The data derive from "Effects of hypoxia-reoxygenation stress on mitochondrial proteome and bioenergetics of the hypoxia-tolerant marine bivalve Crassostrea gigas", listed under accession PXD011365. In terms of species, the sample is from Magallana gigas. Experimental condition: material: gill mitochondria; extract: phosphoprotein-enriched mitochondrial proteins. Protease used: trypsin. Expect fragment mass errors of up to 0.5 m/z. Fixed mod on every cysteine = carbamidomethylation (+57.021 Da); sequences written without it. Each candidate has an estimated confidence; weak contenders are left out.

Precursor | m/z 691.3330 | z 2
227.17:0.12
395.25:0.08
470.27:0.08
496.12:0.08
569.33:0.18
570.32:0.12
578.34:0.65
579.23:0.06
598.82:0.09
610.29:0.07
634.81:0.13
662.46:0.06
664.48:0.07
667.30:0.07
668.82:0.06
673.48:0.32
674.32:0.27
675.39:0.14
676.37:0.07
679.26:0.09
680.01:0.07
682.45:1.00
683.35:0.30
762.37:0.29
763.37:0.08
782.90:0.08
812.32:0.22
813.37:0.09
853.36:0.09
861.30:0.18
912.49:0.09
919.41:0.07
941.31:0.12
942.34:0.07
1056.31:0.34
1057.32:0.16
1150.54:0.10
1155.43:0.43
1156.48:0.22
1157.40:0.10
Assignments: y3 +GYR = 395.25; y4 +T = 496.12; y5 +N = 610.29; y7 +DS = 812.32; y8 +E = 941.31; y9 +D = 1056.31; y10 +V = 1155.43; y10^2+ = 578.34; y11^2+ +I = 634.81; b2 +LI = 227.17; b5 +VDE = 570.32; y6-H2O = 679.26; y10-H2O^2+ = 569.33; b6-H2O = 667.30; p-H2O^2+ = 682.45; y7 isotope = 813.37; y8 isotope = 942.34; y9 isotope = 1057.32; y10 isotope = 1156.48
Peptide call: LIVDEDSNTGYR (very high)
Molecular formula: C58H92N16O23
Monoisotopic mass: 1380.6521 Da
Error: -0.5 ppm
Explained intensity: 61%
Bonds covered: 8 of 11
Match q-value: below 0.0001